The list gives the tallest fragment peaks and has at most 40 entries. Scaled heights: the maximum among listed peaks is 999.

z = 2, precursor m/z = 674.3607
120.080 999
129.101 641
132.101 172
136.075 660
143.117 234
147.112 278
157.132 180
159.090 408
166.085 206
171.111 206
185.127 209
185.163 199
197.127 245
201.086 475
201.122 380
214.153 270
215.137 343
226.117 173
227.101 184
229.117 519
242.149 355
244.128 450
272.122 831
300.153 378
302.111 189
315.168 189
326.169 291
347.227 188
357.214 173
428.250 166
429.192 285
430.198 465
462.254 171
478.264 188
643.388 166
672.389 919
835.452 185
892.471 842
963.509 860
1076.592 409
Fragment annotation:
147.112 y1
347.227 y3
462.254 y4
672.389 y6
835.452 y7
892.471 y8
963.509 y9
1076.592 y10
272.122 b3
129.101 y1-H2O
244.128 a3
242.149 internal-LAG
326.169 internal-PLD
136.075 imm. Y
Top candidate: N[+0.9840]GVLAGYPLDSLK
Confidence: good, 95%
Lower-ranked matches: none found
Molecular formula: C61H98N14O20
Precursor error: -1.0 ppm
Intensity explained: 48%
Neutral mass: 1346.707 Da
Stretches of unproven order: N1-V3, P8-L9, S11-L12

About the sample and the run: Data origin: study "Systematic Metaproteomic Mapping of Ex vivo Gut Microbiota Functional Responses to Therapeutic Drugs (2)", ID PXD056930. The study tests how 312 therapeutic compounds affect the metaproteomes of six ex vivo cultured human gut microbiota, looking at functional redundancy and antimicrobial resistance proteins. This deposit holds two label-free runs from the drug-screen plates. Ex vivo fecal microbiota cultured with drugs; proteins trypsin-digested; label-free nanoLC-MS/MS on C18 tip column, 1 h gradient, Orbitrap Exploris 480, DDA top-15 HCD. Digestion enzyme: trypsin. Run on Orbitrap Exploris 480, fragmented with HCD.